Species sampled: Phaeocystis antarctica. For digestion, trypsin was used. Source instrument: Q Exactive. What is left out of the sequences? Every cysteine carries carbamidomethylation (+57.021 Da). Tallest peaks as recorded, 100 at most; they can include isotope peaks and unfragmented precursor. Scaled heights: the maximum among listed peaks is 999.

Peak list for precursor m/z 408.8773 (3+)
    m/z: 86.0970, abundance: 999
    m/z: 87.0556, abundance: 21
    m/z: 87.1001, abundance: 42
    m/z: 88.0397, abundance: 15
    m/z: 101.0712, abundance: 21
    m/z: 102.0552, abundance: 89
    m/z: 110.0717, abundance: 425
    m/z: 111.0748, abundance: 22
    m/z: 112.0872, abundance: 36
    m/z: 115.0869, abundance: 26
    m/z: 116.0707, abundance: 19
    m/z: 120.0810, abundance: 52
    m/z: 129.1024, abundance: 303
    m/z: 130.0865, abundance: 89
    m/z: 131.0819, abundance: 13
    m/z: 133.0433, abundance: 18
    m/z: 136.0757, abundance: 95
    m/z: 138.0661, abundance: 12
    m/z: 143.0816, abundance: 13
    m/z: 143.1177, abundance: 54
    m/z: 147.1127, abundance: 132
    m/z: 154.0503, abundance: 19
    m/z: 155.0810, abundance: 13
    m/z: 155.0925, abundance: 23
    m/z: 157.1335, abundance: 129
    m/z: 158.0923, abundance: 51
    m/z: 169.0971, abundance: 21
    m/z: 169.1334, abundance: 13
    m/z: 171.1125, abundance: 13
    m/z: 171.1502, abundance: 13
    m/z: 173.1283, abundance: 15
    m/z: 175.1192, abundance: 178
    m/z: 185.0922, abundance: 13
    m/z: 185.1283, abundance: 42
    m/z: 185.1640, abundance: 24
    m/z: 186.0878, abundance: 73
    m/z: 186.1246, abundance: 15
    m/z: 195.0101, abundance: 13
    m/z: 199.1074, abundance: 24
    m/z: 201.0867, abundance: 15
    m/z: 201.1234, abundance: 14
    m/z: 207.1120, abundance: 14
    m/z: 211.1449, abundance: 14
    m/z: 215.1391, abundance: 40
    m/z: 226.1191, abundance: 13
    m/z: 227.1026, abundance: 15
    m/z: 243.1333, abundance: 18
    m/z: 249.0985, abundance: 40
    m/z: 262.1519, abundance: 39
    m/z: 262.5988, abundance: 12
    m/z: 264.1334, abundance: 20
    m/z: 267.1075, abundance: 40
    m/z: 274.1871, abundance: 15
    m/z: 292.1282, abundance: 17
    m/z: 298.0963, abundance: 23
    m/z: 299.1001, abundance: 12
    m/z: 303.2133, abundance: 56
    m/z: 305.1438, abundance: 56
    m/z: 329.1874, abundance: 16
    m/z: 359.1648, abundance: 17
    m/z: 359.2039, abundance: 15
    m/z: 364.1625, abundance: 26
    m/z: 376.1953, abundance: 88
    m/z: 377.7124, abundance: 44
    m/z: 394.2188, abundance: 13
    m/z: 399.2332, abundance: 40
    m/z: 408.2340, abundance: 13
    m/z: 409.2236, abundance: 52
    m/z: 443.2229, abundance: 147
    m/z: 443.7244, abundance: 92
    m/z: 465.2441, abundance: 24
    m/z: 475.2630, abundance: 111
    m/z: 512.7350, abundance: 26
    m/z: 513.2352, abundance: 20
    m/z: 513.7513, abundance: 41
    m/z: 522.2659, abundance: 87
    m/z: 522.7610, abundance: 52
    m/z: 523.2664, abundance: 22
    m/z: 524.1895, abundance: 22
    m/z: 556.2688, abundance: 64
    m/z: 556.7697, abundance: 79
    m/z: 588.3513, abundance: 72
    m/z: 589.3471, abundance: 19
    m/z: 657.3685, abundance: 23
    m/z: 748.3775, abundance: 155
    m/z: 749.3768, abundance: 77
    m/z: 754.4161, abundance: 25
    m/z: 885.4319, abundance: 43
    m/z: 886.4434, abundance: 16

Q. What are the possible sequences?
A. IPEHCIVNSR
Confidence in the match: 99%
Runners-up: none

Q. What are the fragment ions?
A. 86.0970 [immonium L/I], 87.0556 [immonium N], 87.1001 [immonium L/I isotope], 102.0552 [immonium E], 110.0717 [immonium H], 111.0748 [immonium H isotope], 112.0872 [immonium R-NH3], 133.0433 [immonium C(cam)], 158.0923 [y1-NH3+], 175.1192 [y1+], 199.1074 [int. PE-CO], 211.1449 [b2+], 227.1026 [int. PE], 249.0985 [int. EH-H2O], 262.1519 [y2+], 267.1075 [int. EH], 298.0963 [int. HC], 359.1648 [y3-NH3+], 364.1625 [int. PEH], 376.1953 [y3+], 443.2229 [y7++], 443.7244 [y7++ isotope], 475.2630 [y4+], 524.1895 [int. PEHC], 556.2688 [y9++], 556.7697 [y9++ isotope], 588.3513 [y5+], 748.3775 [y6+], 749.3768 [y6+ isotope], 885.4319 [y7+]

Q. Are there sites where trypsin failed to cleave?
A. None.

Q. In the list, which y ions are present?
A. y1, y2, y3, y4, y5, y6, y7 and y9.

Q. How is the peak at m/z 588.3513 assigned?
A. m/z 588.3513 is y5+: the last 5 residues (IVNSR), charge 1+.